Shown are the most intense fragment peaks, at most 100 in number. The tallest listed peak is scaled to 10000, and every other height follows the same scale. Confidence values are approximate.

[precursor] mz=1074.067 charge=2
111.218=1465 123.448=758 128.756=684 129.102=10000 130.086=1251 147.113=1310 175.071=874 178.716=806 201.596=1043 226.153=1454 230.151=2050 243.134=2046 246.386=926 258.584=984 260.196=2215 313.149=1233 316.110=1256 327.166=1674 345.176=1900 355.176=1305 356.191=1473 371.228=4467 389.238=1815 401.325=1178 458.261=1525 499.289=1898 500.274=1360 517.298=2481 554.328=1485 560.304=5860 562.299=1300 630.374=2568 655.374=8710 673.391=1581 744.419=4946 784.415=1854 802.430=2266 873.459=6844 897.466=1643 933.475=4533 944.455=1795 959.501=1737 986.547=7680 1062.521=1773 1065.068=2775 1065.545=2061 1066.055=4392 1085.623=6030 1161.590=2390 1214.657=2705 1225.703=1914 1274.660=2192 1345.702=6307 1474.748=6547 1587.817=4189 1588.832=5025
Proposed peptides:
1) TKDSKLEMEVLENLQELK | 0.99
Monoisotopic mass: 2146.1191 Da
Matched intensity: 87%
Backbone bonds with an ion: 15 of 17
Assignments: 129.10 is y(1)-H2O; 655.37 is b(6)-H2O; 986.55 is y(8); 873.46 is y(7); 1474.75 is y(12); 1345.70 is y(11); 1085.62 is y(9); 560.30 is b(5); 1588.83 is y(13) 13C; 744.42 is y(6); 933.48 is b(8); 371.23 is y(3)-H2O; 1066.06 is prec-NH3^2 13C; 1587.82 is y(13); 1065.07 is prec-H2O^2; 1214.66 is y(10); 630.37 is y(5); 517.30 is y(4); 1161.59 is b(10); 802.43 is b(7); 260.20 is y(2); 1274.66 is b(11); 1065.55 is prec-NH3^2; 230.15 is b(2); 243.13 is internal LE; 345.18 is b(3); 499.29 is y(4)-H2O; 784.42 is b(7)-H2O; 389.24 is y(3); 944.46 is b(16)^2; 1062.52 is b(9); 959.50 is y(16)^2; 327.17 is b(3)-H2O; 673.39 is b(6); 458.26 is internal SKLE; 356.19 is internal NLQ; 500.27 is y(4)-NH3; 147.11 is y(1); 130.09 is y(1)-NH3

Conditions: Sample: Homo sapiens. Digestion was done with trypsin. Ion dissociation was performed by HCD.